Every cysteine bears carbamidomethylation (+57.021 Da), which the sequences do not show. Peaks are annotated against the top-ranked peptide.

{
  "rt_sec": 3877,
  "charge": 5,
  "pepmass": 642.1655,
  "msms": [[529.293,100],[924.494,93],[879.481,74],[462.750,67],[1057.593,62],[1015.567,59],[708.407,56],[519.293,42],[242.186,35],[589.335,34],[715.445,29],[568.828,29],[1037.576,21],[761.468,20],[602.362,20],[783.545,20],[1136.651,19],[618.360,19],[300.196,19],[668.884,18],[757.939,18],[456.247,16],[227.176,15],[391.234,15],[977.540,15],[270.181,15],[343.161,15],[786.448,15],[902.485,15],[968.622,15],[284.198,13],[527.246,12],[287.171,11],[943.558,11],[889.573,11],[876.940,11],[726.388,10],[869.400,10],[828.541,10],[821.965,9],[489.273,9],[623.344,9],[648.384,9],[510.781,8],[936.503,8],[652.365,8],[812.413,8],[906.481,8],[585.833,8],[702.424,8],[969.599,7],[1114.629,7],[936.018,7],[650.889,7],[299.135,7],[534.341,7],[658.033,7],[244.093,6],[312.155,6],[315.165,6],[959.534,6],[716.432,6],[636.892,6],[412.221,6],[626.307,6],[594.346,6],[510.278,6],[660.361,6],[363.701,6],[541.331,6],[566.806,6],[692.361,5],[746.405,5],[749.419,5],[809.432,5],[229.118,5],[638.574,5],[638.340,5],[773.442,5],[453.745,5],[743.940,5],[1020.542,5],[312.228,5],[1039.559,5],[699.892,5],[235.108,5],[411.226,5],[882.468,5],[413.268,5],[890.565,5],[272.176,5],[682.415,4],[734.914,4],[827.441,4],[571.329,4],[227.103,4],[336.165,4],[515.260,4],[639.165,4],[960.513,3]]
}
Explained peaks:
391.234  y3
589.335  y5
726.388  y6
363.701  y6 2+
827.441  y7
924.494  y8
462.750  y8 2+
1037.576  y9
519.293  y9 2+
1136.651  y10
568.828  y10 2+
618.360  y11 2+
668.884  y12 2+
284.198  b3
534.341  b5
648.384  b6
761.468  b7
889.573  b8
594.346  b11 2+
650.889  b12 2+
708.407  b13 2+
757.939  b14 2+
786.448  b15 2+
821.965  b16 2+
879.481  b17 2+
936.018  b18 2+
658.033  b19 3+
571.329  y5-H2O
809.432  y7-H2O
906.481  y8-H2O
453.745  y8-H2O 2+
1020.542  y9-NH3
510.781  y9-NH3 2+
969.599  b9-NH3
585.833  b11-NH3 2+
699.892  b13-NH3 2+
749.419  b14-NH3 2+
977.540  b19-H2O 2+
227.176  internal LI
229.118  internal ID
242.186  internal IK
244.093  internal GAD
299.135  internal PSN
312.228  internal VVL
315.165  internal SNI
336.165  internal PTH
343.161  internal NID
412.221  internal PSNI
527.246  internal PSNID
Sequence: GLILHNIKPSNIDVGADLTVVLPTHPTPFK
Certainty: confident, 99%
Alternative assignments: none close
PTMs: none; Calculated monoisotopic mass: 3205.7863 Da; Bond coverage: 21 of 29; Organism: Psylliodes chrysocephalus; Neutral mass: 3205.791 Da

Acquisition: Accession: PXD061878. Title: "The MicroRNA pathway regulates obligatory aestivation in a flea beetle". Sample species: Psylliodes chrysocephalus. Sample details: material: whole body, adult females (pool of 4). The protease used was trypsin. Acquired on Q Exactive with HCD.